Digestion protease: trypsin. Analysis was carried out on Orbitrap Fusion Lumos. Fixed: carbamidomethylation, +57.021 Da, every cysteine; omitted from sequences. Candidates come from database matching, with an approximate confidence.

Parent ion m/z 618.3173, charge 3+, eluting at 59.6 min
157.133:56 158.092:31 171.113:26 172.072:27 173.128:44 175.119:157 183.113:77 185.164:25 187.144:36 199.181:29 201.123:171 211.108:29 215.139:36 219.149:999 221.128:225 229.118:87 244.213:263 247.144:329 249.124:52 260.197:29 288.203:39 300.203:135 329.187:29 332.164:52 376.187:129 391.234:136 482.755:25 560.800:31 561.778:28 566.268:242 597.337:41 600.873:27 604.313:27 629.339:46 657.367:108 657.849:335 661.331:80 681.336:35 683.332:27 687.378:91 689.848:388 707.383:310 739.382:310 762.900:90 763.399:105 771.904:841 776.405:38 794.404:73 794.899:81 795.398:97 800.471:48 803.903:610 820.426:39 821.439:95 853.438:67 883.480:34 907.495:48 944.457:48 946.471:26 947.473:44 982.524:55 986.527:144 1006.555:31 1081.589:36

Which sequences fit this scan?
* FVEVGNSGVFRPEM(ox)LR | very high, 99%

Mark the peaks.
y1 175.119 | y2 288.203 | y5 661.331 | y7++ 482.755 | y9++ 560.800 | y10++ 604.313 | y12++ 689.848 | y13++ 739.382 | y14++ 803.903 | y15++ 853.438 | b2 247.144 | b3 376.187 | y1-NH3 158.092 | y5-CH4SO 597.337 | y7-NH3 947.473 | y12-CH4SO++ 657.849 | y12-NH3++ 681.336 | y13-CH4SO++ 707.383 | y14-CH4SO++ 771.904 | y14-H2O++ 794.899 | y15-CH4SO++ 821.439 | a2 219.149 | int GN 172.072 | int VE-CO 201.123 | int VE-H2O 211.108 | int VE 229.118 | y14-H2O++ 13C 795.398